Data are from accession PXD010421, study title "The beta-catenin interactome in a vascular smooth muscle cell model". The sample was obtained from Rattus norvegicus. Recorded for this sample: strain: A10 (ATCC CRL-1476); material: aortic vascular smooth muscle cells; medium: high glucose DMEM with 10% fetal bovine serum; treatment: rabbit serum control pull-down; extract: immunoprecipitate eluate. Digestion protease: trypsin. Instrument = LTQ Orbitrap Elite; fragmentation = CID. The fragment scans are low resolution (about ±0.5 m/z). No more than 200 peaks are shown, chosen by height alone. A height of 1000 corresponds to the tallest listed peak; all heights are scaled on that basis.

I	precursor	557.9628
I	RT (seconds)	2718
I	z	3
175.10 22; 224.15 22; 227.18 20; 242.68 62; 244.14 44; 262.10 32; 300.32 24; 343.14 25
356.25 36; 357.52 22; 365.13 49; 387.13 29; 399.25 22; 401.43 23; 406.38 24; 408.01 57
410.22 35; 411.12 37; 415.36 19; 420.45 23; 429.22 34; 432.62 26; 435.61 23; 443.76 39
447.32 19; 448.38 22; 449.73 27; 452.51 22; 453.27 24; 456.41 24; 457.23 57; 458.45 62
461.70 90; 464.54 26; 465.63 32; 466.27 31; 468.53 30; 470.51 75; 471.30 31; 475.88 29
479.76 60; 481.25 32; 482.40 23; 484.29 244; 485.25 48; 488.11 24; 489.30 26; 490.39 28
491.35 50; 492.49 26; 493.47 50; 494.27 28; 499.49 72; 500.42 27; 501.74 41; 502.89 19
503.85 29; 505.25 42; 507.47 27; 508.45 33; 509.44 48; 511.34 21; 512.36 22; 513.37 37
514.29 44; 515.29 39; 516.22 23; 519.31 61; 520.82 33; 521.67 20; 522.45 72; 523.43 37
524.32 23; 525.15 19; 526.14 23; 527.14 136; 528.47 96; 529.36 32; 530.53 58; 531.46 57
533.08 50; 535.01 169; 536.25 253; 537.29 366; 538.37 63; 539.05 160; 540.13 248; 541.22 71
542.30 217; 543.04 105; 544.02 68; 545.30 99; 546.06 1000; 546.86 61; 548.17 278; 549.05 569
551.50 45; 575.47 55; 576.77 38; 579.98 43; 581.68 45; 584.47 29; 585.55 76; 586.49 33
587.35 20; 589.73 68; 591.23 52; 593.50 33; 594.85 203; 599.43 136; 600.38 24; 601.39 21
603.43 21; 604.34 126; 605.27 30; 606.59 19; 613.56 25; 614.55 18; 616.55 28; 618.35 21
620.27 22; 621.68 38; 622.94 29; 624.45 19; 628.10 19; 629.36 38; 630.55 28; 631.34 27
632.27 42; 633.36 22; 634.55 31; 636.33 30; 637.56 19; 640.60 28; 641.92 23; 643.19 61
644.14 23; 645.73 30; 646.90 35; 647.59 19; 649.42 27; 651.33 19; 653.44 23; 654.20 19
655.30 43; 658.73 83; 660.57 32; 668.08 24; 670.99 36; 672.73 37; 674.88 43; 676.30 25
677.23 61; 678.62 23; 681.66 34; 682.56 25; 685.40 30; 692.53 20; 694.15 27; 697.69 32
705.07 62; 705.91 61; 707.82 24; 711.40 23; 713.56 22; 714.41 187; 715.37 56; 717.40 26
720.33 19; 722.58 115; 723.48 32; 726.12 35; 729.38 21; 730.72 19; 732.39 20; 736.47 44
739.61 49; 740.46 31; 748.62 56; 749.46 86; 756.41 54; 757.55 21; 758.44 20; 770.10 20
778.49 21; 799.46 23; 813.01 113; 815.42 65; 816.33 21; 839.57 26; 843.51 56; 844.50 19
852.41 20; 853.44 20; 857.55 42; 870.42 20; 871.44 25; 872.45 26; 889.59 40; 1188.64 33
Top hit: IFH(cam)TVTTTDDPVIR [uncertain]; alternatively (cam)-IFHTVTTTDDPVIR [outside chance]
The doubt is over which residue is modified.
Assignments for the leading candidate: 537.29: b9++; 484.29: y4+; 594.85: b10++; 714.41: y6+; 599.43: y5+; 528.47: b9-H2O++; 749.46: b13++; 815.42: y7+; 715.37: y6+ isotope; 756.41: b6+; 485.25: y4+ isotope; 857.55: b7+; 1188.64: b10+; 600.38: y5+ isotope; 175.10: y1+; 816.33: y7+ isotope; 757.55: b6+ isotope